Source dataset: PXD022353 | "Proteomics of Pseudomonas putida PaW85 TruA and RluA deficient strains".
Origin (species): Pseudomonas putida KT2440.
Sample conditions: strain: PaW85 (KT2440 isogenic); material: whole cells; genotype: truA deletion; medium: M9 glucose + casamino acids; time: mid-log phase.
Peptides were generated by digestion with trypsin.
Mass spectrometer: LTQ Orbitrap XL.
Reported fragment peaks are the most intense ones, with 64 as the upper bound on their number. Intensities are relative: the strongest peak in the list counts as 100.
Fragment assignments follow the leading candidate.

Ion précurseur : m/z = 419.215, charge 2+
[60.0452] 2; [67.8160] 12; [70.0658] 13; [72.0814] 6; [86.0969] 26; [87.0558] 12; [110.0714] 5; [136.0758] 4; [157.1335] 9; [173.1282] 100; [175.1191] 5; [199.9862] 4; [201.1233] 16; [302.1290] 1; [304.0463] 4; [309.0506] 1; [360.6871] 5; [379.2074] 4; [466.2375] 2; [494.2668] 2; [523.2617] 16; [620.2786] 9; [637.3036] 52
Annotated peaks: 173.1282 is a2, 637.3036 is y6, 86.0969 is L/I immonium, 201.1233 is b2, 523.2617 is y5, 87.0558 is N immonium, 620.2786 is y6-NH3, 175.1191 is y1, 379.2074 is y3, 466.2375 is y4, 60.0452 is a1
Putative peptide: SLNGSGFR
Certainty: 99%
Also possible: -
Modified residues: none
Calculated mass: 836.4141 Da
Backbone bonds with an ion: 5 of 7
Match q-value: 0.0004
Species: Pseudomonas putida
Observed mass: 836.415 Da
Residues the ladder does not order: S1-L2, G6-F7